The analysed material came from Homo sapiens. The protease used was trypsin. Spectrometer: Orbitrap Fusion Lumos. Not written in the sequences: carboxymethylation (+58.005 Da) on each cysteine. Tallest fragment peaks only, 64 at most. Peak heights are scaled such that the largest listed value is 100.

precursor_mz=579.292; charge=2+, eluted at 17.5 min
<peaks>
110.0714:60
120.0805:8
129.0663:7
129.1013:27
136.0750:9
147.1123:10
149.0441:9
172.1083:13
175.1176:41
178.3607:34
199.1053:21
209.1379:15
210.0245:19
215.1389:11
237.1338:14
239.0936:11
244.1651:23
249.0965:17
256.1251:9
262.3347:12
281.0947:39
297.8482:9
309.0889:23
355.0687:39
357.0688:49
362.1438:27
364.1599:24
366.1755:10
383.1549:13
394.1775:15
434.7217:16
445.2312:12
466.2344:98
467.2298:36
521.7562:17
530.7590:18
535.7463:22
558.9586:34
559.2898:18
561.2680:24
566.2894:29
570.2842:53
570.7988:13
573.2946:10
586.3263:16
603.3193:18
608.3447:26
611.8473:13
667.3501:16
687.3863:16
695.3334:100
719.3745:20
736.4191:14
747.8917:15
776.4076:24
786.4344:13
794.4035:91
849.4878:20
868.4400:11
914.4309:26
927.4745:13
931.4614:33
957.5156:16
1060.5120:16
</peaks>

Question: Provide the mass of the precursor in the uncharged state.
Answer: The value is 1156.569 Da, the product of (m/z − 1.00728) and 2.

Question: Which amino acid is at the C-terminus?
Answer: Lysine, K.

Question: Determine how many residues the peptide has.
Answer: 9 residues in total.

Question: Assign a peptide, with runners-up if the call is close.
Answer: CFLQHINPK
Match confidence: 95%
Next best: none in contention

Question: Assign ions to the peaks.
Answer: 110.07 imm. H, 570.28 p-H2O^2+, 281.09 a2, 129.10 y1-H2O, 608.34 y5, 914.43 b7, 244.17 y2, 309.09 b2, 719.37 y6-NH3, 849.49 y7, 394.18 a3, 736.42 y6, 147.11 y1, 120.08 imm. F

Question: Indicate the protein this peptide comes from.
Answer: Protein SPATA31F1 (SPATA31F1, Q6ZU69), residues 1217 to 1225.